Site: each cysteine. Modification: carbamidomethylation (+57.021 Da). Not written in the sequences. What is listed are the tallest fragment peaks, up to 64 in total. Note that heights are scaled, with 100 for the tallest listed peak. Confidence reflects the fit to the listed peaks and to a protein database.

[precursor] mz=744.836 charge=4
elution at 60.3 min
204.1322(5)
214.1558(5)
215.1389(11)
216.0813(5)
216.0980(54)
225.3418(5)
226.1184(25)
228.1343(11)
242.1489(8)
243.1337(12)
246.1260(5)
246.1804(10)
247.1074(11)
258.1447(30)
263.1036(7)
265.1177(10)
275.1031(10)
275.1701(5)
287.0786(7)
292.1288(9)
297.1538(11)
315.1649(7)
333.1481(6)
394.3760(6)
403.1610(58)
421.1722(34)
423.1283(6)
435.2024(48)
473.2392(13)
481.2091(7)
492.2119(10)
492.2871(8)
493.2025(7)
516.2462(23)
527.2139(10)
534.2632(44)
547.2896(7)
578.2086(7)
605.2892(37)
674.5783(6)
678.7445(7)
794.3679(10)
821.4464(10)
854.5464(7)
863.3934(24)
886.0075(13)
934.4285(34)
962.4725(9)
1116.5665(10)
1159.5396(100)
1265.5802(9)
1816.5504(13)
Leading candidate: EYQIAPIFDCGSCLYPQADDVVCQK
Probability correct: 0.90
Modified residues: only the fixed ones
Molecular formula: C129H194N32O43S3
Source protein: Serine/threonine-protein kinase CtkA (ctkA, Q9ZKJ5)
Location: 171-195
Measured neutral mass: 2975.315 Da
Stretches of unproven order: E1-Q3, I4-A5, P6-Y15, P16-Q17, D19-V22, Q24-K25
Annotation:
214.1558: int QI-28
226.1184: int PQ
242.1489: int QI
258.1447: y2-17
263.1036: int FD
265.1177: a2
275.1031: b2-18
275.1701: y2
292.1288: int YQ
297.1538: int PQA
403.1610: b3-18
421.1722: b3
435.2024: y3
473.2392: int PIFD
516.2462: b4-18
605.2892: b5
863.3934: y7
934.4285: y8
1159.5396: y10

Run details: Recorded for this sample: organism: Helicobacter pylori. Protein cleavage by trypsin.